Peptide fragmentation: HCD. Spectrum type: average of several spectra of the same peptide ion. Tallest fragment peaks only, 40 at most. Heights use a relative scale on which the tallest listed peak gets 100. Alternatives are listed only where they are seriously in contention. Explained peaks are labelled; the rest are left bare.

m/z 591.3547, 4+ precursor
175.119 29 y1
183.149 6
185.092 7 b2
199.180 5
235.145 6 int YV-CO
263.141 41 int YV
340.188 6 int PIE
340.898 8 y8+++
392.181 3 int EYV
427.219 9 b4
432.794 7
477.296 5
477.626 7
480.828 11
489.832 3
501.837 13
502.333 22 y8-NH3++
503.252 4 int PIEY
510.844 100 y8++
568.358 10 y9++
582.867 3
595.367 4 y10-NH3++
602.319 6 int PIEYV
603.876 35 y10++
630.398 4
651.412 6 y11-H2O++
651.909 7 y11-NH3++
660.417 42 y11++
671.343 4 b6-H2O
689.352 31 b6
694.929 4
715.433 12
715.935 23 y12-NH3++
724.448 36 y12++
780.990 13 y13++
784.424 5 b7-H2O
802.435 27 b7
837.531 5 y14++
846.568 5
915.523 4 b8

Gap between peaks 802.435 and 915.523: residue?
The two peaks differ by 113.088; this matches leucine or isoleucine (L/I), residue mass 113.084.

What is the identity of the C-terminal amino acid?
Arginine, i.e. R.

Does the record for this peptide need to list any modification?
No modifications to list.

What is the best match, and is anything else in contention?
SPIEYVLIQLADPLLRPIRR (99%)

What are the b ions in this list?
b2, b4, b6, b7 and b8.

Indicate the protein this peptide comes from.
Uncharacterized protein YggT (yggT, P64564), residues 124 to 143.

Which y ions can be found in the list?
y1, y8, y9, y10, y11, y12, y13 and y14.

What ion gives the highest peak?
m/z 510.844, ion y8++, the last 8 residues (PLLRPIRR), charge 2+.